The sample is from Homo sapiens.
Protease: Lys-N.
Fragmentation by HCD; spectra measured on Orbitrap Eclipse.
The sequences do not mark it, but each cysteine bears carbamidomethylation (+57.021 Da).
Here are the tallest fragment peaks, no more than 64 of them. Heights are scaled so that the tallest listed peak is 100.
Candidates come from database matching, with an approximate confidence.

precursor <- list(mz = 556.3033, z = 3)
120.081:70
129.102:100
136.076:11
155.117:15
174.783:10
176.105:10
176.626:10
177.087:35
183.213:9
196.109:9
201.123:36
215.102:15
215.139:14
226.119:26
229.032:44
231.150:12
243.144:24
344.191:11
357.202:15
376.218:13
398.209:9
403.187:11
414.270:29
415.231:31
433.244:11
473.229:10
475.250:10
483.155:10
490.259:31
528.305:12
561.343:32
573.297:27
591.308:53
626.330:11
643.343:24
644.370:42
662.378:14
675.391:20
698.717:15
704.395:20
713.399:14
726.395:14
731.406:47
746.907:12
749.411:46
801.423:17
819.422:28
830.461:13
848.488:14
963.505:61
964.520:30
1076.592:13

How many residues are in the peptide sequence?
A total of 16 residues.

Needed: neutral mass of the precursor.
Multiplying (m/z − 1.00728) by 3 gives a neutral mass of 1665.888 Da.

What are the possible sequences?
KTLAFTSVDLTNKATG - firm

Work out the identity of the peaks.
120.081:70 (F immonium)
129.102:100 (unknown)
136.076:11 (unknown)
155.117:15 (unknown)
174.783:10 (unknown)
176.105:10 (unknown)
176.626:10 (unknown)
177.087:35 (y2)
183.213:9 (unknown)
196.109:9 (unknown)
201.123:36 (unknown)
215.102:15 (int(VD))
215.139:14 (int(TL))
226.119:26 (unknown)
229.032:44 (unknown)
231.150:12 (unknown)
243.144:24 (int(NK))
344.191:11 (y7-NH3 2+)
357.202:15 (unknown)
376.218:13 (y4)
398.209:9 (unknown)
403.187:11 (unknown)
414.270:29 (b4)
415.231:31 (int(TNKA))
433.244:11 (int(TLAF))
473.229:10 (y5-NH3)
475.250:10 (unknown)
483.155:10 (unknown)
490.259:31 (y5)
528.305:12 (unknown)
561.343:32 (b5)
573.297:27 (y6-H2O)
591.308:53 (y6)
626.330:11 (unknown)
643.343:24 (unknown)
644.370:42 (b6-H2O)
662.378:14 (b6)
675.391:20 (unknown)
698.717:15 (unknown)
704.395:20 (y7)
713.399:14 (unknown)
726.395:14 (unknown)
731.406:47 (b7-H2O)
746.907:12 (unknown)
749.411:46 (b7)
801.423:17 (y8-H2O)
819.422:28 (y8)
830.461:13 (b8-H2O)
848.488:14 (b8)
963.505:61 (b9)
964.520:30 (unknown)
1076.592:13 (b10)

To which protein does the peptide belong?
Acyl-coenzyme A thioesterase 13 (ACOT13, Q9NPJ3), residues 111 to 126.

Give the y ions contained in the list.
y2, y4, y5, y6, y7 and y8.